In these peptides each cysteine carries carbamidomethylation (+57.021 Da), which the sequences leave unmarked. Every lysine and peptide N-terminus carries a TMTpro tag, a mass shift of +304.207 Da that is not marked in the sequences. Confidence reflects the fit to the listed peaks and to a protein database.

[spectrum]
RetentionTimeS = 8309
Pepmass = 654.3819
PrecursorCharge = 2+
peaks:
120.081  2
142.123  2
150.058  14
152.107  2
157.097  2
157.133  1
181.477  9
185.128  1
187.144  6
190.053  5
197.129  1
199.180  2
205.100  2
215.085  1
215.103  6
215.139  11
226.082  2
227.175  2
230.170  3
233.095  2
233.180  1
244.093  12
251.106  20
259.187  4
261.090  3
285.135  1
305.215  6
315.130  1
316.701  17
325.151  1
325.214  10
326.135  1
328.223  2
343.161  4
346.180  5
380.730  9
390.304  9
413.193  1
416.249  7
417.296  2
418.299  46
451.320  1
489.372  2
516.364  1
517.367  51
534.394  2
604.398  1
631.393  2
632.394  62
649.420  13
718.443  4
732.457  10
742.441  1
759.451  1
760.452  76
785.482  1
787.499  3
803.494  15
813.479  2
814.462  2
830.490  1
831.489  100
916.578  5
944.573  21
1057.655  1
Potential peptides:
1. LVDQALLTM (confidence 99%)
Mods: only the fixed ones
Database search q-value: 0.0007
Observed mass: 1306.749 Da
Peptide ends: one end was not made by the enzyme
Order not fixed by the main ion series: none
Fragment assignments:
* 150.058 = y1
* 251.106 = y2
* 418.299 = b1
* 517.367 = b2
* 632.394 = b3
* 760.452 = b4
* 831.489 = b5
* 944.573 = b6
* 1057.655 = b7
* 233.095 = y2-H2O
* 346.180 = y3-H2O
* 742.441 = b4-H2O
* 813.479 = b5-H2O
* 814.462 = b5-NH3
* 390.304 = a1
* 489.372 = a2
* 604.398 = a3
* 732.457 = a4
* 803.494 = a5
* 916.578 = a6
* 157.133 = internal AL-CO
* 185.128 = internal AL
* 187.144 = internal LT-CO
* 197.129 = internal LT-H2O
* 199.180 = internal LL-CO
* 215.103 = internal VD
* 215.139 = internal LT
* 227.175 = internal LL
* 244.093 = internal DQ
* 315.130 = internal DQA
* 328.223 = internal LLT
* 343.161 = internal VDQ
* 305.215 = whole tag

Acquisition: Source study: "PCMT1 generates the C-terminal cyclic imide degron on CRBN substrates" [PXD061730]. Species in the dataset: Homo sapiens and Mus musculus. Sample details: run type: fraction series; material: hippocampus; tmt channels: wild type and Crbn knockout mice (4 each); fraction: 4. Peptides were generated by digestion with trypsin. Setup: Orbitrap Eclipse, HCD.